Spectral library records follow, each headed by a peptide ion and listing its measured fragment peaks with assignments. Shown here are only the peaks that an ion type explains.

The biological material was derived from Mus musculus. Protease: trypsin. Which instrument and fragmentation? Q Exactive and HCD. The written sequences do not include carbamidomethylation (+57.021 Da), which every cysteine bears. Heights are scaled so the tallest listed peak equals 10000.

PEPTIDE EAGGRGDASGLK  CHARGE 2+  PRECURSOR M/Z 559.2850
84.046/243 = E-H2O immonium, 84.082/3855 = K-NH3 immonium, 86.097/5260 = L/I immonium, 102.056/327 = a1,
129.103/7092 = y1-H2O, 130.087/4590 = y1-NH3, 147.113/10000 = y1, 173.093/813 = a2,
183.077/361 = b2-H2O, 201.087/240 = b2, 258.146/931 = int. SGL, 260.197/1421 = y2,
317.217/1063 = y3, 404.252/339 = y4, 420.687/259 = b10-H2O++, 429.689/212 = b10++,
459.244/242 = y10++, 459.745/262 = y10++ 13C, 475.289/2657 = y5, 494.762/2985 = y11++,
550.279/9232 = precursor-H2O++, 625.267/238 = b7-H2O, 643.281/3230 = b7, 647.336/300 = y7,
714.318/341 = b8, 801.344/743 = b9, 840.352/997 = b10-H2O, 858.371/5075 = b10,
943.464/2273 = a11, 953.436/617 = b11-H2O, 971.459/3692 = b11
Estimated confidence: almost certain, 99%

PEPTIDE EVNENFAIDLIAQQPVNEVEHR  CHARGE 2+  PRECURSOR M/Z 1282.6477
244.092/430 = int. NE, 312.179/1781 = y2, 441.222/1645 = y3, 540.286/506 = y4,
669.335/553 = y5, 715.308/1577 = b6-H2O, 716.292/716 = b6-NH3, 733.320/762 = b6,
783.374/2266 = y6, 786.344/618 = b7-H2O, 787.335/1321 = b7-NH3, 804.358/1818 = b7,
882.436/366 = y7, 899.427/500 = b8-H2O, 900.419/1779 = b8-NH3, 917.444/1245 = b8,
979.497/10000 = y8, 1015.439/401 = b9-NH3, 1032.476/1598 = b9, 1047.045/1319 = y18++,
1090.523/529 = y9-NH3, 1107.564/3998 = y9, 1117.560/666 = a10, 1127.540/361 = b10-H2O,
1128.536/538 = b10-NH3, 1145.566/676 = b10, 1168.591/520 = y20++, 1218.580/647 = y10-NH3,
1235.630/2677 = y10, 1241.614/488 = b11-NH3, 1258.651/719 = b11, 1273.658/4802 = precursor-H2O++,
1274.135/6267 = precursor-NH3++, 1306.653/8797 = y11, 1419.740/3364 = y12, 1532.839/3249 = y13,
1647.851/4138 = y14, 1760.920/2841 = y15, 1831.984/2742 = y16
Estimated confidence: almost certain, 99%